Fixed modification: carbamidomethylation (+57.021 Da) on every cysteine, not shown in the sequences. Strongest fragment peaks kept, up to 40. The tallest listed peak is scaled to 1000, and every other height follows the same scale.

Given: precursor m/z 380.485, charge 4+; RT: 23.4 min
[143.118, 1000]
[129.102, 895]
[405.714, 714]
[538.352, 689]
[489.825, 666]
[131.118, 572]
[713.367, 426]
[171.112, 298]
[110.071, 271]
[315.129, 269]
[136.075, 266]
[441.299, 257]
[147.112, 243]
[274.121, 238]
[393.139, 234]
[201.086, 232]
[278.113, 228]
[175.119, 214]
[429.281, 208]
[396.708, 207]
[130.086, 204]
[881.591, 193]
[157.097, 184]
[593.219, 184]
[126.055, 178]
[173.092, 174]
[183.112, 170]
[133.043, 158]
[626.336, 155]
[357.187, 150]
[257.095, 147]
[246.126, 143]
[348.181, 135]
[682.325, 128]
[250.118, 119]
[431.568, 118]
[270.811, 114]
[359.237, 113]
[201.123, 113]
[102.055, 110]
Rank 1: AVLCPPPVKKPGKK (highly likely, 90%)
Molecular formula: C70H123N19O16S
Calculated monoisotopic mass: 1517.9116 Da
Explained intensity: 44%
Backbone bonds with an ion: 6 of 13
Residues whose order the peaks leave open: A1-V2, L3-C4, P7-K10, P11-K13
Assigned peaks:
147.112 → y1
429.281 → y4
881.591 → y8
441.299 → y8^2
489.825 → y9^2
538.352 → y10^2
359.237 → y10^3
171.112 → b2
129.102 → y1-H2O
130.086 → y1-NH3
143.118 → a2
133.043 → Imm-C(cam)

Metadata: Material from Homo sapiens was analysed. The digestion used trypsin. The fragmentation method was HCD.